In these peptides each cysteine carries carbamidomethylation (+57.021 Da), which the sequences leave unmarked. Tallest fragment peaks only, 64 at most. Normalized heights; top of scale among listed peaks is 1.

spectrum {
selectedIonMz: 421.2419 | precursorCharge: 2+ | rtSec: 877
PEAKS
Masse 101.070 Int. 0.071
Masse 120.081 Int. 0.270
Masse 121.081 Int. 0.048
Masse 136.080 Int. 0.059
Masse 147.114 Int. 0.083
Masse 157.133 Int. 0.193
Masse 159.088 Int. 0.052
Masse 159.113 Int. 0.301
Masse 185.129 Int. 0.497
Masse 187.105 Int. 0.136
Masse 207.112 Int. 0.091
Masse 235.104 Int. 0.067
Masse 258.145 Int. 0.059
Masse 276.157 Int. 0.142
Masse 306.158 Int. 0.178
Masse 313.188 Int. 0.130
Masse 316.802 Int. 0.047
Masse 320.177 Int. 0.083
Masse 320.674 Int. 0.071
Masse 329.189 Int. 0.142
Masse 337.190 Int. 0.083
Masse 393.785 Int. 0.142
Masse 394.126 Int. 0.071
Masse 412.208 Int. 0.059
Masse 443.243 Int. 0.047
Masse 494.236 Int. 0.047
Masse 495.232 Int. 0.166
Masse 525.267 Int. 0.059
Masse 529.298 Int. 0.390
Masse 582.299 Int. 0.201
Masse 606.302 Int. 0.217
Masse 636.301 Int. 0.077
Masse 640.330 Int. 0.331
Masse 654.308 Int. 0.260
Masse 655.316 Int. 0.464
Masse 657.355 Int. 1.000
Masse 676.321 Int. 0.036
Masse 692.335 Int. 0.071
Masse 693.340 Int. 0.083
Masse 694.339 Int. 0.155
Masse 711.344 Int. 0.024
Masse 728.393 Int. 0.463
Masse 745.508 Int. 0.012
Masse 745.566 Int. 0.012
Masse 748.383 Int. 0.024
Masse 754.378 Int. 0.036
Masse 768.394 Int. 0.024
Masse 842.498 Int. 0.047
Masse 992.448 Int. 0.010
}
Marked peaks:
  147.11 y_1
  276.16 y_2
  529.30 y_5
  657.36 y_6
  728.39 y_7
  185.13 b_2
  313.19 b_3
  258.15 y_2-H2O
  640.33 y_6-NH3
  320.18 y_6-H2O(2+)
  320.67 y_6-NH3(2+)
  157.13 a_2
  101.07 immonium Q
Call: LAQGPVEK, confident, 99%
Chemical formula: C37H64N10O12
Error: -1.5 ppm
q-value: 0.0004
Source protein: Ribosomal protein L19 (CEY00_Acc29731, A0A2R6PDY5)
Protein's organism: Actinidia chinensis
Neutral mass: 840.469 Da
Order taken from the database: G4-V6

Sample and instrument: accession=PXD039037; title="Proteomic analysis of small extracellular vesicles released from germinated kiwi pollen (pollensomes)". Organism: Actinidia chinensis. Sample details: material: extracellular vesicles from pollen; treatment: germinated pollen; medium: germination medium (10% sucrose, boric acid, calcium nitrate). Proteins were proteolysed with trypsin. The mass spectrometer used for acquisition was TripleTOF 6600.